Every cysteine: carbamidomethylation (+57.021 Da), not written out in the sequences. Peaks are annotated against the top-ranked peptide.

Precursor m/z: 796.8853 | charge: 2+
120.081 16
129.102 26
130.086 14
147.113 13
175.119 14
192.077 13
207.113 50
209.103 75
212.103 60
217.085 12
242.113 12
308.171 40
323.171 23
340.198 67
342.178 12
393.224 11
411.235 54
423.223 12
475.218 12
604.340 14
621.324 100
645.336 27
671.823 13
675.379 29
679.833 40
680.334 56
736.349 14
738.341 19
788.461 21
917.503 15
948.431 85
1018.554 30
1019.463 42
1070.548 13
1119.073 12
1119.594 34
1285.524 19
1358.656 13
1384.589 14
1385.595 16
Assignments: y1 +K at 147.113; y3 +FE at 423.223; y5 +PT at 621.324; y6 +D at 736.349; y8 +PD at 948.431; y9 +A at 1019.463; y12 +PNK at 1358.656; y12++ at 679.833; b6 at 645.336; y1-H2O at 129.102; y1-NH3 at 130.086; a2 at 207.113; internal PNK at 340.198; internal PNKA at 411.235; internal PTFE at 475.218; imm(F) at 120.081; y12++ isotope at 680.334
Match: SFPNKAPDDPTFEK
Assignment confidence: firm
Alternative assignments: nothing close
Precursor mass error: +2.6 ppm
Explained intensity: 55%
From protein: arginine--tRNA ligase (A0A0F7SHG0)
Residues: 129-142
Residues the ladder does not order: S1-F2, P3-K5, P7-D8, P10-T11, F12-E13

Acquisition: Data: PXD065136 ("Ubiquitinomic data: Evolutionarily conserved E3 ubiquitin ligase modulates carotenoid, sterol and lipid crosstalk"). In terms of species, the sample is from Phaffia rhodozyma. Sample details: strain: CBS 6938; genotype: wild type; material: cells; time: 12 h culture; extract: K-ε-GG ubiquitin remnant peptide enrichment. Proteins were subjected to digestion with trypsin. Instrument and fragmentation method: Q Exactive HF-X, HCD.